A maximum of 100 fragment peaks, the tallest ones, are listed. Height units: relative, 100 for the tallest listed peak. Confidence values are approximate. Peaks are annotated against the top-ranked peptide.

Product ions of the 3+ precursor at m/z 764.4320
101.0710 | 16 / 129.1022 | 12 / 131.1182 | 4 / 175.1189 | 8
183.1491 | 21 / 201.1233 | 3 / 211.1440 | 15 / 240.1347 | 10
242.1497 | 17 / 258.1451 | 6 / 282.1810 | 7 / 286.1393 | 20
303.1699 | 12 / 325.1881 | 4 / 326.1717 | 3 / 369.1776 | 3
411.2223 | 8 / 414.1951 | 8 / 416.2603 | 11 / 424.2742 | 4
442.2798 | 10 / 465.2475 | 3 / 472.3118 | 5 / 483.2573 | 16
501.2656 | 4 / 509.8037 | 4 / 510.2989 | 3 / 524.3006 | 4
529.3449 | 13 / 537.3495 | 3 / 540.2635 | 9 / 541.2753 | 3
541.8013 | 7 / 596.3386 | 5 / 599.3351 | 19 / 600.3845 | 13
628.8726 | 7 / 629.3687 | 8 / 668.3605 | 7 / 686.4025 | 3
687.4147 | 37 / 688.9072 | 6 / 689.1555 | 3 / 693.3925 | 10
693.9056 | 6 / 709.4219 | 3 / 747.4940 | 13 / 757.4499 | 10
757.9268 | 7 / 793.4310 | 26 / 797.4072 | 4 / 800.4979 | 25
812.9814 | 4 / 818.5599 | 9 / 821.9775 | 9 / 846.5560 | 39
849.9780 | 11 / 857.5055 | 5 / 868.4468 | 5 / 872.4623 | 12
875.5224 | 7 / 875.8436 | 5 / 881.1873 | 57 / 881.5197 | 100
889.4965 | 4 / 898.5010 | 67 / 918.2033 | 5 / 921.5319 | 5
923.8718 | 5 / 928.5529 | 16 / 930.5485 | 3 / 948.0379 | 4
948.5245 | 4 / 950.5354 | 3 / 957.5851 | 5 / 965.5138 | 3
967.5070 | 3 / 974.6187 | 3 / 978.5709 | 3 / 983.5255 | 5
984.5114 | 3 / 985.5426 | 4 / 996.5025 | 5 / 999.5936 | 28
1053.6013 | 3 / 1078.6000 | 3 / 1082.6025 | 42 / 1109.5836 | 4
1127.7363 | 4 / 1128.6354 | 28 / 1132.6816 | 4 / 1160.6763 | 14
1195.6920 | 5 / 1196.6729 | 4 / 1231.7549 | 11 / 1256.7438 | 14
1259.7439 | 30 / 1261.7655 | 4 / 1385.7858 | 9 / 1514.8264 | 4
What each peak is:
a1 101.07
y1 175.12
y4 442.28
b5-H2O 483.26
b5 501.27
y10++ 541.80
y6 686.40
y7 757.45
y8 872.46
b10-H2O 965.51
b10 983.53
y9 985.54
b11-H2O 1078.60
y10 1082.60
y11 1195.69
Assignment: QSVSVPVQTGILPIDAMIPIGR [probable, 90%]
Molecular formula: C102H175N27O30S
Theoretical neutral mass: 2290.2719 Da
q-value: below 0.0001
Protein match: ATP synthase subunit alpha (atpA, B2UNX6)
Taxon: Akkermansia muciniphila
Residues whose order the peaks leave open: Q1-V5, P6-G10, M17-I18, P19-G21
Apparently also in the isolation window: GDIQPGIRLPLVPLAEEKEAQLSALLQR/4 at m/z 764.44, with b3 286.14, b4 414.20, y3 416.26, y4 529.34, y5 600.38, y6 687.41, y7 800.50, y8 928.55, b9 950.54, y9 999.59, y10 1128.64, b11 1160.68, b12 1259.74, y13 1514.83

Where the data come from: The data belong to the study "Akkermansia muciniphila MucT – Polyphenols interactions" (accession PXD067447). In terms of species, the sample is from Akkermansia muciniphila ATCC BAA-835. Conditions of this sample: strain: MucT (ATCC BAA-835); material: cells; medium: basal medium; treatment: vehicle control; time: 21 h. Digest: trypsin. The measurements used Orbitrap Exploris 480 as the mass spectrometer and HCD for fragmentation.